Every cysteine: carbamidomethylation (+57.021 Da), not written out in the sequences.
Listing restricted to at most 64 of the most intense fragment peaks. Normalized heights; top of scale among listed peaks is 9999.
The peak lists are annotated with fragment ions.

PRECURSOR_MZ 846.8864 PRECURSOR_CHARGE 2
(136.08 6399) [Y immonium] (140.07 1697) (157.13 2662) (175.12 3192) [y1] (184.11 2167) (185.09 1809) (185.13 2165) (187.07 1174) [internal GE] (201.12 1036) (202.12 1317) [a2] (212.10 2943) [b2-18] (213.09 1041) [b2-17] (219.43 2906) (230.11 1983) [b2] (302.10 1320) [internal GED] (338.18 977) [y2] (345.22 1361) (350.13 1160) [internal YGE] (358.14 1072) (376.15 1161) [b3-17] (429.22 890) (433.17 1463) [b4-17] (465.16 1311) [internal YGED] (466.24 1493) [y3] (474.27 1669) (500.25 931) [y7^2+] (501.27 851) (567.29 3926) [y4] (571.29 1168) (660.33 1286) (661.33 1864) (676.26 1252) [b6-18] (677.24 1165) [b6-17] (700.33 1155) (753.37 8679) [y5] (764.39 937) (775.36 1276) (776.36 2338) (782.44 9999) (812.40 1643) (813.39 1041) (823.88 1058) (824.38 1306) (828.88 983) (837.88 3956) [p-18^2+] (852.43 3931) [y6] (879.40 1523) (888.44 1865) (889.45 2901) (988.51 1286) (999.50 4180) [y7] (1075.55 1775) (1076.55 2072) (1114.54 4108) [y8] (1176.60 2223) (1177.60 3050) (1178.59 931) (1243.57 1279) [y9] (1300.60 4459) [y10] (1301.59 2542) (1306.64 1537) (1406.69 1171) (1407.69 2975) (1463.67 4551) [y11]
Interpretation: QTYGEDFVWTQYR
Est. probability: 0.99
Chemical formula: C78H105N19O24 | Theoretical neutral mass: 1691.7580 Da | Share of listed intensity explained: 49% | Bond coverage: 11 of 12 | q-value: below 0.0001 | Residues the ladder does not order: Q1-T2

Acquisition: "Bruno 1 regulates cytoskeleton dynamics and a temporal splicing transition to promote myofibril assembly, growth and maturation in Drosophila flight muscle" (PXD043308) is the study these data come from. The sample was obtained from Drosophila melanogaster. Recorded for this sample: material: flight muscle. Digest: trypsin. For these measurements the instrument was Q Exactive HF and fragmentation was done by HCD.